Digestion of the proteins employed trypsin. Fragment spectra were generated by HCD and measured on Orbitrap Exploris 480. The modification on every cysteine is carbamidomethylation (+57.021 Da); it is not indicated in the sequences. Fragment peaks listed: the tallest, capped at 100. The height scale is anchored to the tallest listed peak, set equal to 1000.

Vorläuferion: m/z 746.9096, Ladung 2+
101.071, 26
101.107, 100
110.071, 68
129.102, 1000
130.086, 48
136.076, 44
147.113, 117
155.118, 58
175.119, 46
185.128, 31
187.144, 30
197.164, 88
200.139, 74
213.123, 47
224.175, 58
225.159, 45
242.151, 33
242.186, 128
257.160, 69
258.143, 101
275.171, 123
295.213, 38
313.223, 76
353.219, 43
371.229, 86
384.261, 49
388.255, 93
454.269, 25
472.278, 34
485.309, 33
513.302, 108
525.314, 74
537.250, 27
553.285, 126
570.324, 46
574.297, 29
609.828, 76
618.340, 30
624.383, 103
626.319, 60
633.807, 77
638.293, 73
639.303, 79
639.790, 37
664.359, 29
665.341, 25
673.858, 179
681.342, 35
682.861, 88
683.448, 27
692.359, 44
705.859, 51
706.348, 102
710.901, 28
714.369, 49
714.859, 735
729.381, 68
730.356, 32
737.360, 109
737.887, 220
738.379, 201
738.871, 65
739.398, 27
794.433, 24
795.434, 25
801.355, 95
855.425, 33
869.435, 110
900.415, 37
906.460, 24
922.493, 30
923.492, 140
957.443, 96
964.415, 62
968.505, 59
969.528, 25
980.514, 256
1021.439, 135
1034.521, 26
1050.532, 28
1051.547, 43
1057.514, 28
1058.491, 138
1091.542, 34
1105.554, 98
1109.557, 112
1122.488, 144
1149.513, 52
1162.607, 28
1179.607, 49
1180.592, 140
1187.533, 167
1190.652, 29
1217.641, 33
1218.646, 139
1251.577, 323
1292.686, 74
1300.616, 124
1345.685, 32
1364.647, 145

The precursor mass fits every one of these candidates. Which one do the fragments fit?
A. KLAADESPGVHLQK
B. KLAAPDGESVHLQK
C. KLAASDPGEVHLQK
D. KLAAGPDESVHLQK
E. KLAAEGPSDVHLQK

Candidate E: KLAAEGPSDVHLQK.

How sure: high, 99%
Identified fragments:
y1 147.11
y2 275.17
y3 388.26
y4 525.31
y5 624.38
y8 923.49
y9 980.51
y10 1109.56
y11 1180.59
y12^2 626.32
y13^2 682.86
b2 242.19
b3 313.22
b4 384.26
b5 513.30
b6 570.32
b9 869.44
b10 968.51
b11 1105.55
b11^2 553.29
b12 1218.65
b12^2 609.83
b13^2 673.86
y1-18 129.10
y1-17 130.09
y2-18 257.16
y2-17 258.14
y3-17 371.23
y8-17 906.46
y10-18 1091.54
b2-18 224.18
b2-17 225.16
b3-18 295.21
b13-17^2 665.34
a1 101.11
a5 485.31
a12 1190.65
imm Q 101.07
imm H 110.07
Likely interfering peptide: KLETGYYTTNM(+15.99)R, charge 2, m/z 746.86; its peaks: y1 175.12, b4 472.28, y5 638.29, b6 692.36, y6 801.36, b7 855.43, y7 964.42, y8 1021.44, b9 1057.51, y9 1122.49